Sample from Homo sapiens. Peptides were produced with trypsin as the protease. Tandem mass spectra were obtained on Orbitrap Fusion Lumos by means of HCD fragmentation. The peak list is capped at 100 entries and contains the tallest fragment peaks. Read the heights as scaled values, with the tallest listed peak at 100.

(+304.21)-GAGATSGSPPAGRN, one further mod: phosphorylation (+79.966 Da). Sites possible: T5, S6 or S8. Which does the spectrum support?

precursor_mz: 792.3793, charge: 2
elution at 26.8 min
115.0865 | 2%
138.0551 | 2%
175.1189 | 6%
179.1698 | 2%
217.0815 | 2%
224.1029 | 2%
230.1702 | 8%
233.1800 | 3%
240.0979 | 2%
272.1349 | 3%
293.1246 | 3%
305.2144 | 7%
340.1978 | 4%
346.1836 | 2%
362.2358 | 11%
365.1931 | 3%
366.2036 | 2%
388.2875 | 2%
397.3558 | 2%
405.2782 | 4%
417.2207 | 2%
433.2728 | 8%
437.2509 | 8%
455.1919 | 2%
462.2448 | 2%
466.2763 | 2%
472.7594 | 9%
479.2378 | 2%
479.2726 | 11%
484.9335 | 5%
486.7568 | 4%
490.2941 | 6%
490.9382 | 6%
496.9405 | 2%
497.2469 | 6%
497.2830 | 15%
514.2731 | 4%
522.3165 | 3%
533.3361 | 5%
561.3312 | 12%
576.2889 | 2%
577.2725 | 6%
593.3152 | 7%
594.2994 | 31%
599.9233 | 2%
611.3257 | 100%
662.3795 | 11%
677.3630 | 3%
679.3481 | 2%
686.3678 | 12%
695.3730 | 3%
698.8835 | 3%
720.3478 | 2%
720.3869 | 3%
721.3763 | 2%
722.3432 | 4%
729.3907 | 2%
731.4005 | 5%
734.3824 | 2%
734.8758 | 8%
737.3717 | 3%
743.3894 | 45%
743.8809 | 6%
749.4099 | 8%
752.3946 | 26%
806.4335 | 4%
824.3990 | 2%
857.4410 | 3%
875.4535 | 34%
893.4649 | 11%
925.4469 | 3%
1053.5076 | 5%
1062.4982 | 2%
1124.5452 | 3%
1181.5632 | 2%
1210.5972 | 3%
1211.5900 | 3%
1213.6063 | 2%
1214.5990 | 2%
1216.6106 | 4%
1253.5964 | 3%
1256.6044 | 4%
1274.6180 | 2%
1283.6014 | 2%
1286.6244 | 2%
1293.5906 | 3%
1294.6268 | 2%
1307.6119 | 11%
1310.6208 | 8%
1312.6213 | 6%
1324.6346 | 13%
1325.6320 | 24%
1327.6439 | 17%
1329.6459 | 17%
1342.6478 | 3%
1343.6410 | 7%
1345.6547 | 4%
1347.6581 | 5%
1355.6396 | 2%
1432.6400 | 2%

With the modification at S8, the peptide reads (+304.21)-GAGATSGS(+79.97)PPAGRN. Ion(s) b6 at 749.4099 and b7 at 806.4335: match for S8, no match for S6. b5 at 662.3795, b6 at 749.4099 and b7 at 806.4335 can be explained by S8 but not by T5.

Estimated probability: 99%
Peak labels: [(272.13, "y2-NH3"), (305.21, "intact tag"), (346.18, "y3"), (362.24, "b1"), (405.28, "a2"), (417.22, "y4"), (433.27, "b2"), (479.27, "int(PPAGR)"), (490.29, "b3"), (497.25, "y5-NH3"), (514.27, "y5"), (533.34, "a4"), (561.33, "b4"), (594.30, "y6-NH3"), (611.33, "y6"), (662.38, "b5"), (677.36, "b13-H3PO4(2+)"), (731.40, "b6-H2O"), (737.37, "y8-H3PO4"), (743.39, "precursor-H3PO4(2+)"), (749.41, "b6"), (806.43, "b7"), (824.40, "y9-H3PO4"), (875.45, "b8-H3PO4"), (925.45, "y10-H3PO4"), (1053.51, "y12-H3PO4"), (1124.55, "y13-H3PO4")]